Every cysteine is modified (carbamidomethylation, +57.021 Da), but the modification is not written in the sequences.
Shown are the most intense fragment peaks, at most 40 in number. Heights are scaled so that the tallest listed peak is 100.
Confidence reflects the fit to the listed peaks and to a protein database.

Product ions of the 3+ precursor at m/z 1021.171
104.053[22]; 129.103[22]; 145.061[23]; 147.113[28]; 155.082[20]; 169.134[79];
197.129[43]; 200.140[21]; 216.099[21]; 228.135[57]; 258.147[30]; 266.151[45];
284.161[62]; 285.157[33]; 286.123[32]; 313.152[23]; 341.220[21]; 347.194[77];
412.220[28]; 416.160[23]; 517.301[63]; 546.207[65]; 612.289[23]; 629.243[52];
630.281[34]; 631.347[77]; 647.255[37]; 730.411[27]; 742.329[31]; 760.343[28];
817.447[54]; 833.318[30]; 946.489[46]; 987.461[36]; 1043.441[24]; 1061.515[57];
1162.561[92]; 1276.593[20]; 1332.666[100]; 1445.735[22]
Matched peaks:
imm. M: 104.053
y1-18: 129.103
b2: 145.061
y1: 147.113
internal PG: 155.082
internal PV-28: 169.134
internal PV: 197.129
internal LN-28: 200.140
b3: 216.099
internal LN: 228.135
y2-18: 258.147
internal PVS-18: 266.151
internal PVS: 284.161
a4: 285.157
internal MPG: 286.123
b4: 313.152
internal ILN: 341.220
y3: 347.194
b5: 412.220
y5: 517.301
internal PGMME: 546.207
b7-18: 612.289
y6: 631.347
internal PGMMET: 647.255
y7: 730.411
y8: 817.447
y9: 946.489
y10: 1061.515
y11: 1162.561
y13: 1332.666
Match: SGAPVSMPGMMETILNLGLTDESVNGLAEK - near certain, 99%
Mods: none; Elemental formula: C129H217N33O46S3; Calculated mass: 3060.4818 Da; Bond coverage: 14 of 29; Residues whose order the peaks leave open: S1-G2, S6-L17, G18-L19, G26-L27, A28-E29

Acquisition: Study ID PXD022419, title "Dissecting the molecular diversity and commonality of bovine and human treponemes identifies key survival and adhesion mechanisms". Recorded for this sample: material: cell pellet. The proteins underwent trypsin digestion. Spectra from Q Exactive.